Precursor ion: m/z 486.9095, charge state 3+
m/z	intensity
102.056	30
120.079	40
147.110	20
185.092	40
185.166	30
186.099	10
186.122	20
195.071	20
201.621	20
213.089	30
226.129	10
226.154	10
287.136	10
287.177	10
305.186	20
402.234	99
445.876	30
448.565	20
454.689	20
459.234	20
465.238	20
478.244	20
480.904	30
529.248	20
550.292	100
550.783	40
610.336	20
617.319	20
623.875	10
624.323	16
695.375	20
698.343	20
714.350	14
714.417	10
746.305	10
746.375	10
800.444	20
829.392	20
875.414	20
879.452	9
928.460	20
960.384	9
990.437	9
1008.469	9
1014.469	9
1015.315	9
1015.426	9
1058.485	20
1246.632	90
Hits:
1) DPFPKEDVEPASK [good, 90%]
PTMs: none
Chemical formula: C65H99N15O23
Calculated monoisotopic mass: 1457.7038 Da
Stretches of unproven order: D1-P2, P4-E6, A11-K13
Interpreted peaks:
ion	m/z
imm. E	102.06
imm. F	120.08
a2	185.09
y4^2	201.62
b2	213.09
internal PK	226.15
y3-18	287.18
y3	305.19
y4	402.23
precursor-18^3	480.90
b9^2	529.25
y10^2	550.29
internal PKEDVE	698.34
b6	714.35
b7	829.39
b8	928.46
y11	1246.63

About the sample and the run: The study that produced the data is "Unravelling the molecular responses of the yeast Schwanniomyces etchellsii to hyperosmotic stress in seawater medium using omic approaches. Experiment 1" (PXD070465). Proteolysis was carried out with trypsin. Data acquired on TripleTOF 6600+.